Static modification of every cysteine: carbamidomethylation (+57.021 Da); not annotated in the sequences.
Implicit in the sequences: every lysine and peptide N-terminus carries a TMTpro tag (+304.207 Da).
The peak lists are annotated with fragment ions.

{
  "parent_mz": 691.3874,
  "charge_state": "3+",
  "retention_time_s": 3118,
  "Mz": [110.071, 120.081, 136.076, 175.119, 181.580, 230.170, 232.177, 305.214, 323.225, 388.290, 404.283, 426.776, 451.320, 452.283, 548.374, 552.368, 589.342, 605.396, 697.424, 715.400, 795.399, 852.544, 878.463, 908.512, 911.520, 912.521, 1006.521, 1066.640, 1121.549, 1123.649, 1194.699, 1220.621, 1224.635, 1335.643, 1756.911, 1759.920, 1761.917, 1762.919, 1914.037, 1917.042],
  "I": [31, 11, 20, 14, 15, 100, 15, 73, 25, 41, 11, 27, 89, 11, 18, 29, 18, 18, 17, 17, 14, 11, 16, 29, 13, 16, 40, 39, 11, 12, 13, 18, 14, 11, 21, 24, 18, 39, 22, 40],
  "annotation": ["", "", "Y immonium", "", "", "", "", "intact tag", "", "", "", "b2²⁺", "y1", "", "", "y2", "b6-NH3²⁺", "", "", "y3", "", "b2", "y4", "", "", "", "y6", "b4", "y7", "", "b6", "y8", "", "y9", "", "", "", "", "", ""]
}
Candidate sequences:
  KDVDGAYM(diox)TK (strong)
Modified residues: dioxidation on M8
Chemical formula: C72[13C]21H153N15[15N]6O28S
Theoretical neutral mass: 2071.1441 Da
Precursor error: -1.8 ppm
Backbone bonds with an ion: 8 of 9
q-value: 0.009
Source protein: Keratin, type II cytoskeletal 1 (KRT1, P04264)
Species: Homo sapiens
Precursor neutral mass: 2071.140 Da
Order not fixed by the main ion series: G5-A6

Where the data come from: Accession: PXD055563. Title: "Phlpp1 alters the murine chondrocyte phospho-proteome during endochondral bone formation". Sample source (organism): Mus musculus. Conditions of this sample: material: chondrocytes; extract: total protein (unenriched); fraction: 08. Digestion enzyme: trypsin. The mass spectrometer was Orbitrap Fusion Lumos.